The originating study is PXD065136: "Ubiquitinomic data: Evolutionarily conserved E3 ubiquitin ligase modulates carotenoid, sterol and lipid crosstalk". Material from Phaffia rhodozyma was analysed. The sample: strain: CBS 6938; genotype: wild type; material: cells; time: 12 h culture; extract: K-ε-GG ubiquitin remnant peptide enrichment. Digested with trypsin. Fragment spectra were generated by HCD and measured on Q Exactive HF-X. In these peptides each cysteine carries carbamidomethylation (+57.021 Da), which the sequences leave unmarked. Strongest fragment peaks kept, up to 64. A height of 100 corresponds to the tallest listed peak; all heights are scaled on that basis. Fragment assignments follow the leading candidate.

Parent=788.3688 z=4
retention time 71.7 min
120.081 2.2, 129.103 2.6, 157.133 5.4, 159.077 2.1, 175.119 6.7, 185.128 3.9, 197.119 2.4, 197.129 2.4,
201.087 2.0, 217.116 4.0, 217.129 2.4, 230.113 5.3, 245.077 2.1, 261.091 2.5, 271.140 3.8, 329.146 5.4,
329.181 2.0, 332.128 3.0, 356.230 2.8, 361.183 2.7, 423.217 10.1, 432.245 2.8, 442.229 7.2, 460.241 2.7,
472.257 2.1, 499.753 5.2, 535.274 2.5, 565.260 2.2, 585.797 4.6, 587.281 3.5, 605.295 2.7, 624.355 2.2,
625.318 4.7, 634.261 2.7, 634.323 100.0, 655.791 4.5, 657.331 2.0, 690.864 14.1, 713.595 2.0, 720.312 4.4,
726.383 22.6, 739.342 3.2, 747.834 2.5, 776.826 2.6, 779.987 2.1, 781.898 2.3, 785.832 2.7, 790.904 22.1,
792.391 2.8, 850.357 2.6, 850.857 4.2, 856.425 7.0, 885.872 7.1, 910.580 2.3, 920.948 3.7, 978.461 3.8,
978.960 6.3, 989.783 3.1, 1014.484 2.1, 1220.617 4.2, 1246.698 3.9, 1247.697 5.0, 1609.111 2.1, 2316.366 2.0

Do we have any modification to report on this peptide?
Yes, record a diglycine remnant of ubiquitin on K5.

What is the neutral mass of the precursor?
Take the m/z, subtract 1.00728, multiply what remains by 4, and you get 3149.446 Da.

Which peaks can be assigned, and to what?
157.133  a2
159.077  internal-AS
175.119  y1
185.128  b2
201.087  internal-EA
245.077  internal-DE
261.091  internal-EM
332.128  internal-MEA
361.183  y3
423.217  y12³⁺
499.753  y9²⁺
535.274  y10²⁺
585.797  y11²⁺
587.281  y5
625.318  y12-H2O²⁺
634.323  y12²⁺
655.791  b11²⁺
690.864  y13²⁺
720.312  b12²⁺
726.383  y14²⁺
776.826  b13-H2O²⁺
781.898  y15-H2O²⁺
785.832  b13²⁺
790.904  y15²⁺
850.357  b14²⁺
850.857  b14²⁺ isotope
856.425  y16²⁺
885.872  b15²⁺
920.948  y17²⁺
978.461  y18²⁺
978.960  y18²⁺ isotope

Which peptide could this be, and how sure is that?
LADDK(+114.04)HGSWADEMEALPTAPASRPEGER, 0.99

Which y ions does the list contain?
y1, y3, y5, y9, y10, y11, y12, y13, y14, y15, y16, y17 and y18.